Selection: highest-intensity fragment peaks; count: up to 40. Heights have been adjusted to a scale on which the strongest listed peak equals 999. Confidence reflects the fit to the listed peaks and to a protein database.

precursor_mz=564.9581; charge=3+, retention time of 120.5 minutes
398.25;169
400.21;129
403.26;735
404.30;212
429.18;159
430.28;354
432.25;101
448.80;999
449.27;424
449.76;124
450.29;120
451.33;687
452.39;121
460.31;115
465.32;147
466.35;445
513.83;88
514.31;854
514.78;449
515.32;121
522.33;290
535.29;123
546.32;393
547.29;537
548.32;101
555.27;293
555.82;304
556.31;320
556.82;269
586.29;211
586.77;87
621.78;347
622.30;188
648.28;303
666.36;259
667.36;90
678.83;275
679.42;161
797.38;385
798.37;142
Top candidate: EFFEIMPNYAK[+304.2054]
Chance of being right: 0.99
Modified residues: an iTRAQ 8-plex tag on K11
Elemental formula: C73[13C]7H117N16[15N]O21S
Monoisotopic mass: 1691.8536 Da
Mass error: -0.7 ppm
Source protein: Propionyl-CoA carboxylase beta chain, mitochondrial (PCCB, P05166)
Precursor neutral mass: 1691.852 Da
Assignments: 451.33: y1 | 522.33: y2 | 448.80: y5 2+ | 514.31: y6 2+ | 666.36: b5 | 797.38: b6 | 586.29: b9 2+ | 621.78: b10 2+ | 535.29: b4-H2O | 452.39: y1 M+1 | 667.36: b5 M+1 | 798.37: b6 M+1

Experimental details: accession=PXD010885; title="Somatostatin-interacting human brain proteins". Species sampled: Homo sapiens. Experimental condition: material: brain frontal lobe extract; clinical group: non-dementia postmortem; extract: streptavidin affinity capture eluate with biotinylated somatostatin peptide baits; mixed baits: SST28, SST14, SST14Δ7–10 control. Protease used: trypsin. Instrument = Orbitrap Fusion ETD; fragmentation = CID. Low-resolution MS/MS; allow 0.5 m/z on fragment masses.